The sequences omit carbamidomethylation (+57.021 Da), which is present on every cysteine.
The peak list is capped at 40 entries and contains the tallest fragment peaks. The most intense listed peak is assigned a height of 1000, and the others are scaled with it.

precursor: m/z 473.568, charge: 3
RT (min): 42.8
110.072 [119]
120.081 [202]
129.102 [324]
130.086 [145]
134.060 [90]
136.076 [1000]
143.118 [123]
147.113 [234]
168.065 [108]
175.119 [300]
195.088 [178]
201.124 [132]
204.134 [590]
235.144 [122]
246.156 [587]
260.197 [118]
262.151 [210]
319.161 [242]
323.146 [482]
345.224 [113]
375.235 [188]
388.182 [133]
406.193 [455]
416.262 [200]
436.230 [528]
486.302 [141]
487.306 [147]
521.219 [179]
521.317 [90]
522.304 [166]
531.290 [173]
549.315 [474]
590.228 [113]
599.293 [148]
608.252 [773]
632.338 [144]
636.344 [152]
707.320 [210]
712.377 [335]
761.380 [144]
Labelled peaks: 147.113 (y1 +K), 204.134 (y2 +G), 319.161 (y3 +N[Deamidated]), 406.193 (y4 +S), 521.219 (y5 +D), 608.252 (y6 +S), 707.320 (y7 +V), 195.088 (b2 +GH), 323.146 (b3 +Q), 436.230 (b4 +I), 549.315 (b5 +L), 712.377 (b6 +Y), 129.102 (y1-H2O), 130.086 (y1-NH3), 388.182 (y4-H2O), 521.317 (a5), 110.072 (imm H), 136.076 (imm Y)
Top hit: GHQILYVSDSN[Deamidated]GK
P(correct): 99%
Calculated mass: 1417.6838 Da | Matched intensity: 63% | Backbone bonds with an ion: 11 of 12 | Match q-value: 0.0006 | Protein match: Prolyl oligopeptidase family protein (PBR_2222, D8DWZ4) | Location: 51-63 | Organism: Segatella baroniae | Precursor neutral mass: 1417.682 Da | Residues whose order the peaks leave open: G1-H2

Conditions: Origin (species): Segatella baroniae B14. Experimental condition: strain: B14; material: cells; medium: M2-B. Proteins were proteolysed with trypsin. The spectra come from Q Exactive HF, and fragmentation was by HCD.